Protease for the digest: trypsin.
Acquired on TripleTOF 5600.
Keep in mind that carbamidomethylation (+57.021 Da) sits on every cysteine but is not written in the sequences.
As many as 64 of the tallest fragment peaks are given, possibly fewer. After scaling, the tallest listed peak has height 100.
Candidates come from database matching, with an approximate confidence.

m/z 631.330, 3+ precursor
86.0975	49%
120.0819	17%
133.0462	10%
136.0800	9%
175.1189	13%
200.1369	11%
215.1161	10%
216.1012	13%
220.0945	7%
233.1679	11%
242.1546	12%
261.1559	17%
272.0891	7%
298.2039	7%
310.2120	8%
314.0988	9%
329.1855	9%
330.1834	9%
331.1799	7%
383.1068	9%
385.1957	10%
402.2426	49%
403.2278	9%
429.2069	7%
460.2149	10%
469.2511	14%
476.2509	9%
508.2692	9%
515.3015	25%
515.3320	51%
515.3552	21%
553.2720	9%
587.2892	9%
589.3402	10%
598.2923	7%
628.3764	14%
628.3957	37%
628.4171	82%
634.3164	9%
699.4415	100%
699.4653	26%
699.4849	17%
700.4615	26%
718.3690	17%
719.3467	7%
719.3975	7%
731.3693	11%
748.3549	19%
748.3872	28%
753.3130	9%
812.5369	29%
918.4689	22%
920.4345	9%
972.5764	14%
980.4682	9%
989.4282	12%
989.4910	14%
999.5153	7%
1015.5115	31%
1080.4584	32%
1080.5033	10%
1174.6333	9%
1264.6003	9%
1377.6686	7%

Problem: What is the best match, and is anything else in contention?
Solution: FLSQIESDCLALLQVR
Estimated probability: 0.99

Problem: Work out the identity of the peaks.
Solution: 175.1189 y1; 402.2426 y3; 515.3320 y4; 628.4171 y5; 699.4415 y6; 812.5369 y7; 972.5764 y8; 1174.6333 y10; 261.1559 b2; 476.2509 b4; 589.3402 b5; 718.3690 b6; 920.4345 b8; 1080.4584 b9; 1264.6003 b11; 1377.6686 b12; 330.1834 b3-H2O; 233.1679 a2; 86.0975 immonium L/I; 120.0819 immonium F

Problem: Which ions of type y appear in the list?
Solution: y1, y3, y4, y5, y6, y7, y8 and y10.

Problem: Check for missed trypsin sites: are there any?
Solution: The peptide contains none.